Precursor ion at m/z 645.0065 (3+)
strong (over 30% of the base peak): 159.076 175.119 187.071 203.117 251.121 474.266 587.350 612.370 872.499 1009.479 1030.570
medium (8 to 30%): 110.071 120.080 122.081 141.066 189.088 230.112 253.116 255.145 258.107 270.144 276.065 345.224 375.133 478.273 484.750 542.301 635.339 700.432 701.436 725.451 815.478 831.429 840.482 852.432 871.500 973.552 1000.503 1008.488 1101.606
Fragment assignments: {"imm. H": 110.071, "y1": 175.119, "y2-NH3": 255.145, "b8 2+": 484.750, "b7": 831.429, "y7": 852.432}
Best match: YSRPDVLHLTVNEHPR
How sure: 65%

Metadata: Species: Arabidopsis thaliana. Recorded for this sample: material: anthers; time: flower stage 12-15; genotype: QQS overexpression (35S:QQS-Flag); extract: anti-FLAG immunoprecipitation. Protease: trypsin. The mass spectrometer used was LTQ, with HCD as the fragmentation method.